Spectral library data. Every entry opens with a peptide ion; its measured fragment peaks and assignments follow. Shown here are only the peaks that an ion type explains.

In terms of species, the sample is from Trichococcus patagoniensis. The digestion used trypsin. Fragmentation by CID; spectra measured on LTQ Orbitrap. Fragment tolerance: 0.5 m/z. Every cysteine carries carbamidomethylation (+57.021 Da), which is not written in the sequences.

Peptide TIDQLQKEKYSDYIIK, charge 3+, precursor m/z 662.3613
536.12	91	y4
628.70	168	y15^3+
634.32	102	y5-NH3
634.97	136	y10-H2O^2+
644.21	174	y10^2+
699.31	106	b6
725.48	277	b12^2+
764.47	69	y12^2+
828.31	85	y13^2+
863.63	125	b14^2+
885.81	999	y14^2+
901.29	159	y7
902.44	110	y7 13C
920.15	109	b15^2+
956.37	77	b8
Estimated confidence: 99%